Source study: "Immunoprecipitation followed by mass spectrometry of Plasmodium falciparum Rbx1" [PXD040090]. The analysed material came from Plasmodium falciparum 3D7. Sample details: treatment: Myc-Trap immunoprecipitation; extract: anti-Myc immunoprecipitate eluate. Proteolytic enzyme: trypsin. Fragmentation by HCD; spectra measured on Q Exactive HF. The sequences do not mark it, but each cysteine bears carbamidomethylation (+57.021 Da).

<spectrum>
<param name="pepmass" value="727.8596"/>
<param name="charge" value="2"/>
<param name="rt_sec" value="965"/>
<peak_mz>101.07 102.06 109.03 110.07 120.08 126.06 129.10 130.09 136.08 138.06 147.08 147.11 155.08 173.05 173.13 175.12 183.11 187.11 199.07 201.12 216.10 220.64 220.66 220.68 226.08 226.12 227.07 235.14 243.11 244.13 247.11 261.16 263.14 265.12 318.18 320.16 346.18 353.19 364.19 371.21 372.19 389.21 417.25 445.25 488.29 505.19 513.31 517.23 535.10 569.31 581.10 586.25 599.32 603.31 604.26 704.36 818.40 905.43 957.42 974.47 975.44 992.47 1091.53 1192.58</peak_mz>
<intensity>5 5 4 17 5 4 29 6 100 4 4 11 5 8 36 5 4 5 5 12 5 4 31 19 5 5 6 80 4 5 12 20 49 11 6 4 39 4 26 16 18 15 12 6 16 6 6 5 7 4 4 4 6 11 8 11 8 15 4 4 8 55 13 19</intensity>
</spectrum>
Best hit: VYTVSSNTDVQNK (99%)
Explained intensity: 75%
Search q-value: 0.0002
Precursor neutral mass: 1453.705 Da
Order taken from the database: V1-Y2
Fragment annotation: {"136.08": "Imm-Y", "235.14": "a2", "992.47": "y9", "263.14": "b2", "346.18": "b3-H2O", "173.13": "internal-TV-CO", "129.10": "y1-H2O", "364.19": "b3", "261.16": "y2", "1192.58": "y11", "372.19": "y3-NH3", "488.29": "y4", "371.21": "y3-H2O", "389.21": "y3", "905.43": "y8", "1091.53": "y10", "201.12": "internal-TV", "247.11": "internal-YT-H2O", "147.11": "y1", "704.36": "y6", "603.31": "y5", "265.12": "internal-YT", "975.44": "y9-NH3", "818.40": "y7", "445.25": "b4-H2O", "130.09": "y1-NH3", "187.11": "internal-VS", "101.07": "Imm-Q", "216.10": "internal-NT", "244.13": "y2-NH3", "183.11": "internal-TV-H2O", "243.11": "internal-QN"}